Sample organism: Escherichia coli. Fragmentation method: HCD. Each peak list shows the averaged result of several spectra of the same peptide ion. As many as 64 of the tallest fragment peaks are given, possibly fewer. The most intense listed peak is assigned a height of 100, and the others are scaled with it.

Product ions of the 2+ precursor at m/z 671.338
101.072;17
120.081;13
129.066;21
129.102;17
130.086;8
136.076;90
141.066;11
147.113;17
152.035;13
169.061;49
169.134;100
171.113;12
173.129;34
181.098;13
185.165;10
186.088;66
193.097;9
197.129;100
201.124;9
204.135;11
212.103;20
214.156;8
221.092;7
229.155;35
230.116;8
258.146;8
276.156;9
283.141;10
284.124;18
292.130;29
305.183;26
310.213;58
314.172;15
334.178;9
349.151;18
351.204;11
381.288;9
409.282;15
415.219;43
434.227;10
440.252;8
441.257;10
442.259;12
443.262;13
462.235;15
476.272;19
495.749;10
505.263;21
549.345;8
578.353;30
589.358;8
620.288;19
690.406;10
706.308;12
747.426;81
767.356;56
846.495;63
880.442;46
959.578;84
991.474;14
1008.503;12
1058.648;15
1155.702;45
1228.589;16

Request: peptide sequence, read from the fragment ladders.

The precursor sits at m/z 671.338 with charge 2+, so the neutral mass is 1340.661 Da.

With water plus a proton (19.018) as the starting point, the y ladder from the C-terminus reads:
y1 147.113: +128.095 = K
y2 204.135: +57.022 = G
y3 305.183: +101.048 = T
y4 434.227: +129.044 = E
y5 505.263: +71.036 = A
y6 620.288: +115.025 = D
y7 767.356: +147.068 = F
y8 880.442: +113.086 = L/I
y9 1008.503: +128.061 = Q
y11 1228.589: +220.086 = maybe G + Y; order not shown
MH+ minus the last y ion: 113.08 = L/I

b series, N-terminal residue first, counted from a proton (1.007):
b2 171.113: +170.106 = maybe A + V, or G + L/I; order not shown
b3 334.178: +163.065 = Y
b4 462.235: +128.057 = Q

The complement of y 1228.589 lies 57.03 from b 171.113: G

matched_peptide = IGYQIFDAETGK; calculated_mass = 1340.661 Da. Telling L from I takes more than these masses.

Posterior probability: 99%
Interpreted peaks:
101.07,Q immonium
120.08,F immonium
129.10,y1-H2O
130.09,y1-NH3
136.08,Y immonium
147.11,y1
171.11,b2
204.14,y2
305.18,y3
334.18,b3
349.15,int. GYQ
434.23,y4
462.24,b4
495.75,y9-H2O(2+)
505.26,y5
620.29,y6
767.36,y7
880.44,y8
991.47,y9-NH3
1008.50,y9
1228.59,y11